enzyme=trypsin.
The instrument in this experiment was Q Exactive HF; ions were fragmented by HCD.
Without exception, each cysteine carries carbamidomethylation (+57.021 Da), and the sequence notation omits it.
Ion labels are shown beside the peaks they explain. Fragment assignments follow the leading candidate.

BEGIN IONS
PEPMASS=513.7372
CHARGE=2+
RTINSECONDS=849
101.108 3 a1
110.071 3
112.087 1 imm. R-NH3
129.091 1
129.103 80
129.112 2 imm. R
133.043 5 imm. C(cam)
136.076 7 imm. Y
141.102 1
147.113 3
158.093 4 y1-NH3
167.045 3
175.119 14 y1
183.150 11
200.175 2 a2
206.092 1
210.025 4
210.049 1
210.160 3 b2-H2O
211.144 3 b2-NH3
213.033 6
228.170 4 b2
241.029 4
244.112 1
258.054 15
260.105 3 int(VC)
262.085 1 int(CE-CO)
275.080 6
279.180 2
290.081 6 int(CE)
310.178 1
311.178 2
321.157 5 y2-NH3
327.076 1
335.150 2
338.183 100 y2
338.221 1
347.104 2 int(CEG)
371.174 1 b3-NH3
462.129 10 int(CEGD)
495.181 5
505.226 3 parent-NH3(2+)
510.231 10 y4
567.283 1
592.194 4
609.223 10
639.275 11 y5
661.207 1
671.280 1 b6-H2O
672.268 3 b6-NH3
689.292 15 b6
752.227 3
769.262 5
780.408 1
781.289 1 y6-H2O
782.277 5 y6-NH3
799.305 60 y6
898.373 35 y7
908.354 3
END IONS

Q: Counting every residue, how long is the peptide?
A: 8 residues.

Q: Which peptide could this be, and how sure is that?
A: KVCEGDYR (high)

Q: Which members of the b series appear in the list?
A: b2 and b6.